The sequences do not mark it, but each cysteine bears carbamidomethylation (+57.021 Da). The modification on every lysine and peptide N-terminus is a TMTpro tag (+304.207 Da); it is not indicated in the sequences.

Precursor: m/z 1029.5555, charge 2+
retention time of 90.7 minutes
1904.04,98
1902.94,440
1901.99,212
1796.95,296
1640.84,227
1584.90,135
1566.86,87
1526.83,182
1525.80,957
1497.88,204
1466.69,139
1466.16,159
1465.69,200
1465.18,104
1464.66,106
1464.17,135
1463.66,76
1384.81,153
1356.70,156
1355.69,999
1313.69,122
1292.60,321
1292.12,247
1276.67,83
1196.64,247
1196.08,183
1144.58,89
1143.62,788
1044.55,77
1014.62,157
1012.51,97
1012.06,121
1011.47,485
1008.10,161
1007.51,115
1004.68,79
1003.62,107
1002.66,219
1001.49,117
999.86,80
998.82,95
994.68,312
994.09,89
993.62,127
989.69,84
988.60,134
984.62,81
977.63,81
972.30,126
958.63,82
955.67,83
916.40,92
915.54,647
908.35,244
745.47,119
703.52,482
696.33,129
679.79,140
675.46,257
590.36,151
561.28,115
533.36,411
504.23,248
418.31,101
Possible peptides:
1) LDGLPDVEGLALSPDSR (confidence 0.99)
Error: -0.0 ppm
Matched intensity: 52%
Protein match: Ig-like domain repeat protein (KY5_3740, A0A291QB17)
Location: 77-93
Observed mass: 2057.096 Da
Peptide ends: one end was not made by the enzyme
Order taken from the database: P5-D6, E8-L10, P14-D15, S16-R17
Assignments:
1355.69	y(13)
1525.80	y(15)
1143.62	y(11)
915.54	y(9) or b(6)
703.52	b(4)
533.36	b(2)
1796.95	b(15)
675.46	a(4)
1640.84	y(16)
1497.88	b(12)
1526.83	y(15) isotope
1014.62	b(7)
1356.70	y(13) isotope
1384.81	b(11)
590.36	b(3)
1584.90	b(13)
1313.69	b(10)
745.47	y(7)
561.28	y(5)
418.31	b(1)
1144.58	y(11) isotope
1566.86	b(13)-18
1044.55	y(10)

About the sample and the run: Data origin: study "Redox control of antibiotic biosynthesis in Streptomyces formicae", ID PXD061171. This sample is of Streptomyces formicae origin. Recorded for this sample: material: whole-cell biomass; medium: SFM agar; time: 5 days growth. For digestion, trypsin was used. Acquisition: CID on Orbitrap Eclipse. Fragment masses are of low resolution, good to about 0.5 m/z.